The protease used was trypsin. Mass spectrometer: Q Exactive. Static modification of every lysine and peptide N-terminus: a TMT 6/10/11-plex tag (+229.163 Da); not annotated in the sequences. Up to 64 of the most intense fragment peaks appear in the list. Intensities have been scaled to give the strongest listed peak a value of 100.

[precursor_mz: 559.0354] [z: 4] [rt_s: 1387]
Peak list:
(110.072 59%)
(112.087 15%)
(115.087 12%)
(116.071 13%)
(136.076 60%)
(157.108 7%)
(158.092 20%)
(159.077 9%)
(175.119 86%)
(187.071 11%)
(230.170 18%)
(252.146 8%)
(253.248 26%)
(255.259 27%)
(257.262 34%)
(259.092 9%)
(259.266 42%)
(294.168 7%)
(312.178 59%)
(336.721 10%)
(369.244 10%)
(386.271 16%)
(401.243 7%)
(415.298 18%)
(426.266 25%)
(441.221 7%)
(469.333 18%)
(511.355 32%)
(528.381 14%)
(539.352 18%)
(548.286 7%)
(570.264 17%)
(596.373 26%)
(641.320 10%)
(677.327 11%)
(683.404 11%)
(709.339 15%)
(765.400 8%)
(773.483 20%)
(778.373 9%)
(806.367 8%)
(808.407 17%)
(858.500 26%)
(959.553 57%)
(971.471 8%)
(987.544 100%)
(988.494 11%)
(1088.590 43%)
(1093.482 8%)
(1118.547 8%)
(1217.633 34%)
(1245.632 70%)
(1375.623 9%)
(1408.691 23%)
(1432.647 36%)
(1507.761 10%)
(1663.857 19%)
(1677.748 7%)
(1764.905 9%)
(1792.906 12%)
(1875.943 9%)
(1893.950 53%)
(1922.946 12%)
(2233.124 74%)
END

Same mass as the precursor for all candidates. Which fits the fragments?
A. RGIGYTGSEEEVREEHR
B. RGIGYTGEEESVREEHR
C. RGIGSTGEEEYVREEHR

Option C, RGIGSTGEEEYVREEHR.

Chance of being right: 0.99
What each peak is: 110.072 imm. H | 112.087 imm. R-NH3 | 136.076 imm. Y | 157.108 y1-H2O | 158.092 y1-NH3 | 159.077 int(TG) | 175.119 y1 | 187.071 int(GE) | 230.170 cleaved tag | 259.092 int(EE) | 294.168 y2-H2O | 312.178 y2 | 386.271 b1 | 401.243 b6(2+) | 415.298 a2 | 426.266 b2-NH3 | 441.221 y3 | 528.381 a3 | 539.352 b3-NH3 | 548.286 int(EYVR) | 570.264 y4 | 596.373 b4-NH3 | 641.320 b15(3+) | 683.404 b5-NH3 | 709.339 y5-NH3 | 808.407 y6-NH3 | 858.500 b7 | 959.553 a8 | 971.471 y7-NH3 | 987.544 b8 | 988.494 y7 | 1217.633 a10 | 1245.632 b10 | 1375.623 y10 | 1408.691 b11 | 1432.647 y11 | 1507.761 b12 | 1663.857 b13 | 1677.748 y14 | 1764.905 a14 | 1792.906 b14 | 2233.124 precursor